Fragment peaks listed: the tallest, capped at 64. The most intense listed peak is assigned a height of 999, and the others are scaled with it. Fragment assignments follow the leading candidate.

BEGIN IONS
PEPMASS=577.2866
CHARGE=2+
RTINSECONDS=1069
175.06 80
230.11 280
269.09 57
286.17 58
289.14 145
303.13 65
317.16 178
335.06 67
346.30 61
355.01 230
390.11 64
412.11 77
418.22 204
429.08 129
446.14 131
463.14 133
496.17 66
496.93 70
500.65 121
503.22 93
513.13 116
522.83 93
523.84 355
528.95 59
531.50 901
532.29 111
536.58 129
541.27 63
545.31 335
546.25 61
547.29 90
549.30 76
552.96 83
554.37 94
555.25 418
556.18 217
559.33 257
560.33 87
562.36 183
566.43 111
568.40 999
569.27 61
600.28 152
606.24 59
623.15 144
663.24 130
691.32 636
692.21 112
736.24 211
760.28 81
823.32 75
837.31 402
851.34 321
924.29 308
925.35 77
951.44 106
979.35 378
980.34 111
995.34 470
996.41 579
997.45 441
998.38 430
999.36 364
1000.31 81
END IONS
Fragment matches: 175.06 -> y1, 303.13 -> y2, 463.14 -> y3, 623.15 -> y4, 736.24 -> y5, 837.31 -> y6, 317.16 -> b1, 418.22 -> b2, 691.32 -> b4, 851.34 -> b5, 979.35 -> b6, 286.17 -> y2-NH3, 446.14 -> y3-NH3, 606.24 -> y4-NH3, 289.14 -> a1, 390.11 -> a2, 503.22 -> a3, 823.32 -> a5, 951.44 -> a6, 568.40 -> precursor-H2O++, 692.21 -> b4 13C, 980.34 -> b6 13C
Sequence: (tmt)-STLC(cam)C(cam)QR
Estimated probability: 99%
Modified residues: a TMT 6/10/11-plex tag on the N-terminus, carbamidomethylation on C4 and carbamidomethylation on C5 | Calculated mass: 1152.5583 Da | Error: +0.3 ppm | Intensity explained: 37% | Bonds covered: 6 of 6 | Source protein: A-kinase anchor protein 13 (Akap13, E9Q394) | Species: Mus musculus | Precursor neutral mass: 1152.559 Da | Order not fixed by the main ion series: none

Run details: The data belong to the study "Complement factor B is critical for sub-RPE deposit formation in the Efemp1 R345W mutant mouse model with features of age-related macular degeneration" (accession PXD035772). The sample was sourced from Mus musculus. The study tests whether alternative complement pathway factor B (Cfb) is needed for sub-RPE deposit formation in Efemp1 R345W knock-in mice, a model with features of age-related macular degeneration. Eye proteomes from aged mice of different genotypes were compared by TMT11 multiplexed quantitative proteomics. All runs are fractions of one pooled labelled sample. Protease for the digest: trypsin. Instrument and fragmentation method: Orbitrap Fusion Lumos, CID. Fragment tolerance: 0.5 m/z.